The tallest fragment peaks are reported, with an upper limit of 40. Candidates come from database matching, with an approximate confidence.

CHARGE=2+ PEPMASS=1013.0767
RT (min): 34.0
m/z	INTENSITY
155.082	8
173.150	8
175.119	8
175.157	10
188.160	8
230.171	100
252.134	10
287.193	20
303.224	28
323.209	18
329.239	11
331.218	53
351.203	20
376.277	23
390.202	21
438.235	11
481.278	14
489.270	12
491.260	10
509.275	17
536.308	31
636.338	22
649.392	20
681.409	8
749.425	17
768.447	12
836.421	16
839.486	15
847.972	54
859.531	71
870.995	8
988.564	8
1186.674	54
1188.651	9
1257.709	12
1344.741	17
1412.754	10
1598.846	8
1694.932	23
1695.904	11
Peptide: [TMT6plex]-TPPGVSAPTEPLLC[Carbamidomethyl]K[TMT6plex] (confident, 99%)
Theoretical neutral mass: 2024.1382 Da
Mass error: +0.3 ppm
Backbone bonds with an ion: 9 of 14
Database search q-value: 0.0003
Source protein: RNA-binding motif, single-stranded-interacting protein 1 (RBMS1, P29558)
Position in protein: 208-222
Species: Homo sapiens
Residues whose order the peaks leave open: P2-V5, P8-T9, P11-L12
Annotated peaks: [(155.082, "int. PG"), (230.171, "tag ion"), (252.134, "int. PPG"), (303.224, "a1+"), (331.218, "b1+"), (351.203, "int. PPGV"), (376.277, "y1+"), (438.235, "int. PPGVS"), (509.275, "int. PPGVSA"), (536.308, "y2+"), (649.392, "y3+"), (681.409, "b5+"), (768.447, "b6+"), (839.486, "b7+"), (847.972, "y14++"), (859.531, "y5+"), (988.564, "y6+"), (1186.674, "y8+"), (1257.709, "y9+"), (1344.741, "y10+"), (1694.932, "y14+")]

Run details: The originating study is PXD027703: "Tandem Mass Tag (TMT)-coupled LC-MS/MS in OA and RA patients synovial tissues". Species sampled: Homo sapiens. Recorded for this sample: run type: fraction series; material: synovial tissue; mixed groups: rheumatoid arthritis pools and osteoarthritis pools; extract: high pH reversed-phase peptide fraction. Proteins were proteolysed with trypsin. Which instrument and fragmentation? Q Exactive and HCD.